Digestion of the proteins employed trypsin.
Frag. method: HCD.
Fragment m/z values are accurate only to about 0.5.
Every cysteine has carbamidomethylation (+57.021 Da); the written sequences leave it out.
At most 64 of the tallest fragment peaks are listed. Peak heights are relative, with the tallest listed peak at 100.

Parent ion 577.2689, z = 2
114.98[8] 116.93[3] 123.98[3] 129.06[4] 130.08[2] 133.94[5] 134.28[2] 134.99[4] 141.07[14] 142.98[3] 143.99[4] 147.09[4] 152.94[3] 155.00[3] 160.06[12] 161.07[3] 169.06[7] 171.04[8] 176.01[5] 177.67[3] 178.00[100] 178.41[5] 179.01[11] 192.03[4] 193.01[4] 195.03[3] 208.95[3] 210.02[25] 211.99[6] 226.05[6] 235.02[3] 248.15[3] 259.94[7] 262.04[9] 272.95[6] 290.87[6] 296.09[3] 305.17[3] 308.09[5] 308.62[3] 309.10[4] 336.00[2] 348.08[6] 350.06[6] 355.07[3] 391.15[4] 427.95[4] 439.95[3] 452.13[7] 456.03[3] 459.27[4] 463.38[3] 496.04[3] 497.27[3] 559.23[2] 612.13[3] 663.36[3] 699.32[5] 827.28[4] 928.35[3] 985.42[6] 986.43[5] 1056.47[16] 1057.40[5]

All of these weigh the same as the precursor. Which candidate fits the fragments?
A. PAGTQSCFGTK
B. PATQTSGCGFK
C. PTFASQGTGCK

A fits best.

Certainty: 0.99
Ions assigned: y1+ +K 147.09, y2+ +T 248.15, y3+ +G 305.17, y4+ +F 452.13, y6+ +SC 699.32, y7+ +Q 827.28, y8+ +T 928.35, y9+ +G 985.42, y10+ +A 1056.47, b2+ +PA 169.06, b3+ +G 226.05, y1-H2O+ 129.06, a2+ 141.07, y10+ 13C 1057.40